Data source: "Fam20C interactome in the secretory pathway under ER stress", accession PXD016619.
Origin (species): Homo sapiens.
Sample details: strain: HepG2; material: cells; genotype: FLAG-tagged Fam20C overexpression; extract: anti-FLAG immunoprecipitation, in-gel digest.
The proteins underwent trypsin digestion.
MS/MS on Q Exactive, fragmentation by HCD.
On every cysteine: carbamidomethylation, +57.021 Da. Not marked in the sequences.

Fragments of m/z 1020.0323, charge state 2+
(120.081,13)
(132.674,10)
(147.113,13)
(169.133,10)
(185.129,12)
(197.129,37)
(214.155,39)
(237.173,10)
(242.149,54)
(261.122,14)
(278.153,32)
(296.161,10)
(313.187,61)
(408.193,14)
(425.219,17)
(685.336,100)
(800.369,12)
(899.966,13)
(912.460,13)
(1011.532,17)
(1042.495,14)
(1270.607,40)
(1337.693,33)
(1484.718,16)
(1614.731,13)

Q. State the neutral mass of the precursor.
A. Using (m/z − 1.00728) × 2, the mass is 2038.050 Da.

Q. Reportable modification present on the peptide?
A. No modification to report.

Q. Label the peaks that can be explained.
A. 147.11 y1; 278.15 y2; 425.22 y3; 685.34 y5; 800.37 y6; 1042.50 y8; 1270.61 y10; 1484.72 y12; 242.15 b2; 313.19 b3; 261.12 y2-NH3; 408.19 y3-NH3; 296.16 b3-NH3; 1337.69 b12-NH3; 214.16 a2; 1011.53 p-NH3²⁺; 185.13 internal LA; 120.08 imm F

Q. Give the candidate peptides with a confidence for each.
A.
#1 QLALETIDINKDPYFMK, 99%

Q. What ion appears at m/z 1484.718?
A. It is y12 at m/z 1484.718: the last 12 residues (TIDINKDPYFMK), charge 1+.

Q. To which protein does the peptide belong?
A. Splicing factor 3A subunit 2 (SF3A2, Q15428), residues 32 to 48.

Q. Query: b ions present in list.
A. b2 and b3.